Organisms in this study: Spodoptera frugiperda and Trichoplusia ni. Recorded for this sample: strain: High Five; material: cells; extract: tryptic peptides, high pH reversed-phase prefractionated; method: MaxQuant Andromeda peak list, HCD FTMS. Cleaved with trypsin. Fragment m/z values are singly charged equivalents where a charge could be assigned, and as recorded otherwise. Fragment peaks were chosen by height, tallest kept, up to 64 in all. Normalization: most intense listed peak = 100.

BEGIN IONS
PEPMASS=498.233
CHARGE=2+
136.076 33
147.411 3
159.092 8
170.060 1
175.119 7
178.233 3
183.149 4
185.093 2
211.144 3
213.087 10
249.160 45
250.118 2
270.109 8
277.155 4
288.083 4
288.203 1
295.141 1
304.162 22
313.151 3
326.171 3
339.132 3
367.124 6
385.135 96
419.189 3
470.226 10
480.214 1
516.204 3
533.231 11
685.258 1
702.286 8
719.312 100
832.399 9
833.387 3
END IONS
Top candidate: YIWNDER 99%
PTMs: none; Chemical formula: C45H62N12O14; Calculated monoisotopic mass: 994.4508 Da; Bond coverage: 6 of 6
Explained peaks:
- 175.119: y1
- 304.162: y2
- 419.189: y3
- 533.231: y4
- 719.312: y5
- 832.399: y6
- 277.155: b2
- 516.204: y4-NH3
- 702.286: y5-NH3
- 249.160: a2
- 136.076: Imm-Y
- 159.092: Imm-W